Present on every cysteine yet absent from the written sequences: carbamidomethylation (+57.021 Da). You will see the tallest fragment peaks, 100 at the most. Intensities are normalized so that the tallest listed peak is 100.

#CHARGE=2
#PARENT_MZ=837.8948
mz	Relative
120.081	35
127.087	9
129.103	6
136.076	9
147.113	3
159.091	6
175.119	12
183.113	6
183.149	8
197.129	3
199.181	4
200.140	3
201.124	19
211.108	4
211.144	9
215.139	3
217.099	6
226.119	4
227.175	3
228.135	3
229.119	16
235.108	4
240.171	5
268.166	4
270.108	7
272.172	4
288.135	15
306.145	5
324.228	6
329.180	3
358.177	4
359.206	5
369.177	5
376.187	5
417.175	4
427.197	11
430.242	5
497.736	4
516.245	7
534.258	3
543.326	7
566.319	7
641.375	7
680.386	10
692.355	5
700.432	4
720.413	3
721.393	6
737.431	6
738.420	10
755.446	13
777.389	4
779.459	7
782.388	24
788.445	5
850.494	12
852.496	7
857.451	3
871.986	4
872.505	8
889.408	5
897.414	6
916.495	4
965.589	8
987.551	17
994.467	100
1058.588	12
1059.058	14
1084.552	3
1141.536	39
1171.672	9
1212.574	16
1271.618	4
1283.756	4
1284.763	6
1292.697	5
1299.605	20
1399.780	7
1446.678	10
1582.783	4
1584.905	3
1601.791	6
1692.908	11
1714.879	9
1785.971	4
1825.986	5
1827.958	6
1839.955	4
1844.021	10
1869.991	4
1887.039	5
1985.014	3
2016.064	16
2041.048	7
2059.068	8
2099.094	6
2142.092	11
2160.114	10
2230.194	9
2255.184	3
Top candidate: EVFSAFPDSEMFLR
Reliability: secure
Next best: none close
Elemental formula: C77H111N17O23S
Calculated monoisotopic mass: 1673.7759 Da
Cleavages seen: 8 of 13
Protein match: 2-oxoadipate dioxygenase/decarboxylase (HWQ14_16700, A0A7H8UGZ8)
Protein positions: 328-341
Species: Enterobacter cloacae
Observed mass: 1673.775 Da
Order not fixed by the main ion series: E1-V2, S9-L13
Explained peaks:
175.119: y1
782.388: y6
897.414: y7
994.467: y8
497.736: y8^2
1141.536: y9
1212.574: y10
1299.605: y11
1446.678: y12
229.119: b2
376.187: b3
534.258: b5
211.108: b2-18
358.177: b3-18
516.245: b5-18
201.124: a2
288.135: int FSA-18
306.145: int FSA
120.081: imm F

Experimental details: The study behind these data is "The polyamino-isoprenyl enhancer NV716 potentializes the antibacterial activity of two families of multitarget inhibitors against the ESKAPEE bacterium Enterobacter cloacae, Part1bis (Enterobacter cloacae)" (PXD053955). The sample derives from Enterobacter cloacae. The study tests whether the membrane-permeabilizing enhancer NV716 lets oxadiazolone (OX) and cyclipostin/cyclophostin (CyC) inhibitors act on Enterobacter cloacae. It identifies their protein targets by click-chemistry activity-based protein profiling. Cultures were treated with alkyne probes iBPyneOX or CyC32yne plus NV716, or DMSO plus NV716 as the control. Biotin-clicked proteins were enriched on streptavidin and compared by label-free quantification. The sample: strain: ATCC 23355; material: cell lysate; extract: streptavidin enrichment of click-labelled proteins. The digesting enzyme was trypsin. Instrument: Q Exactive Plus. Processing: isotope clusters collapsed and converted to charge 1; other peaks left as measured.